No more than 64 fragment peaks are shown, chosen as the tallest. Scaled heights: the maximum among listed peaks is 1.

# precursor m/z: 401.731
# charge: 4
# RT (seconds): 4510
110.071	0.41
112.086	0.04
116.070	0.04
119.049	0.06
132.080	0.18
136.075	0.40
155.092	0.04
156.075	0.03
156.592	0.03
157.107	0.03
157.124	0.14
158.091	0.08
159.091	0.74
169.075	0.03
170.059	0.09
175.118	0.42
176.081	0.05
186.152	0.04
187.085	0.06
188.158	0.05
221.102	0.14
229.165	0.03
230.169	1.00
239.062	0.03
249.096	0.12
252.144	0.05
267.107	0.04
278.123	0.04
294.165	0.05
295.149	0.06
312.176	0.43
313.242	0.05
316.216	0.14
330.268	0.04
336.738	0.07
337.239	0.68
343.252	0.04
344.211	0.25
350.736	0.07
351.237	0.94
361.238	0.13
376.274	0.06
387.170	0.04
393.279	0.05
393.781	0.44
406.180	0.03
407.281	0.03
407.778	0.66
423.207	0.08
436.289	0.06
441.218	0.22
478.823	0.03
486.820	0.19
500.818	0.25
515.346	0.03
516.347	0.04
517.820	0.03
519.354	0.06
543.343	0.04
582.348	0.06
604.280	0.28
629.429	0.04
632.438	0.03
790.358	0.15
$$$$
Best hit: (+229.16)-NK(+229.16)IWYEHR - confident, 99%
PTMs: a TMT 6/10/11-plex tag on the N-terminus and a TMT 6/10/11-plex tag on K2 | Chemical formula: C69[13C]8H116N18[15N]2O17 | Intensity explained: 68% | Bond coverage: 7 of 7 | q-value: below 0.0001 | Neutral mass: 1602.895 Da | Residues the ladder does not order: none
Fragment assignments: 110.071 immonium H, 112.086 immonium R-17, 136.075 immonium Y, 156.592 y2^2, 157.107 y1-18, 158.091 y1-17, 159.091 immonium W, 175.118 y1, 230.169 cleaved tag, 249.096 int. EH-18, 267.107 int. EH, 294.165 y2-18, 295.149 y2-17, 312.176 y2, 316.216 a1, 344.211 b1, 351.237 b2^2, 387.170 y5-17^2, 407.778 b3^2, 423.207 y3-18, 441.218 y3, 500.818 b4^2, 582.348 b5^2, 604.280 y4, 790.358 y5

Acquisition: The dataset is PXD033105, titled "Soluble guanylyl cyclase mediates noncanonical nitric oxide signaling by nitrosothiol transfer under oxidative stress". The study covers Mus musculus and Rattus norvegicus. The protein sample was treated with trypsin for digestion. Instrument of acquisition: Q Exactive HF.